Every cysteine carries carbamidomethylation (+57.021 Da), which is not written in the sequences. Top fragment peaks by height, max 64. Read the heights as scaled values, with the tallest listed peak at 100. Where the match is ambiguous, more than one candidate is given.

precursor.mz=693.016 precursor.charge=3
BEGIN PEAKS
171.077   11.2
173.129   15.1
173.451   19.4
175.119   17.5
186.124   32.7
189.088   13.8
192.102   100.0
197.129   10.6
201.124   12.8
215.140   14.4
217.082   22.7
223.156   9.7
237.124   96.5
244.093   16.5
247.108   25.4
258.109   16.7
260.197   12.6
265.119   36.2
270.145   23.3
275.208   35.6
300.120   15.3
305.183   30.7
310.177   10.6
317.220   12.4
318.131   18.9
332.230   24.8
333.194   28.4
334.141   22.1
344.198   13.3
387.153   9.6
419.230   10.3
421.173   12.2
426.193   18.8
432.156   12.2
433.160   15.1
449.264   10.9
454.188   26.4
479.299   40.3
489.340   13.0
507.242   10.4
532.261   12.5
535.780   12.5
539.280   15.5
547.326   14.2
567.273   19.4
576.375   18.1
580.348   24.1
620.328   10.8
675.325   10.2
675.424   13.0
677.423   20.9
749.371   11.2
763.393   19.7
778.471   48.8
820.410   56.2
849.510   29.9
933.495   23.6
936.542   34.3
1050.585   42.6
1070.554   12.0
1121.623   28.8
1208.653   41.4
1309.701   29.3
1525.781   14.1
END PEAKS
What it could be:
1. YTSSISETSANSATTSTIKK: 0.99
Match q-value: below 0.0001; Organism: Fusobacterium nucleatum; Neutral mass: 2076.026 Da
What each peak is:
m/z 237.124: a2
m/z 778.471: y7
m/z 1050.585: y10
m/z 1208.653: y12
m/z 265.119: b2
m/z 275.208: y2
m/z 936.542: y9
m/z 849.510: y8
m/z 1309.701: y13
m/z 1121.623: y11
m/z 247.108: b2-18
m/z 334.141: b3-18
m/z 677.423: y6
m/z 763.393: y15(2+)
m/z 318.131: internal-SET
m/z 576.375: y5
m/z 300.120: internal-SET-18
m/z 1525.781: y15
m/z 489.340: y4
m/z 421.173: b4-18
Likely interfering peptide: MGQHIAELSDGTK [z=2] - y3 305.183, b4 454.188, y5 507.242, b5 567.273, y6 620.328, y7 749.371, y8 820.410, y9 933.495, y10 1070.554

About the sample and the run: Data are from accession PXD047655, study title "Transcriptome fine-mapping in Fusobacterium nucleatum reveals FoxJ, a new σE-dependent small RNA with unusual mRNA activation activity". The sample derives from Fusobacterium nucleatum subsp. nucleatum ATCC 23726. Sample details: strain: ATCC 23726; material: cells; genome: NZ_CP028109.1. Proteolytic enzyme: trypsin. The mass spectrometer used was Orbitrap Fusion, with HCD as the fragmentation method.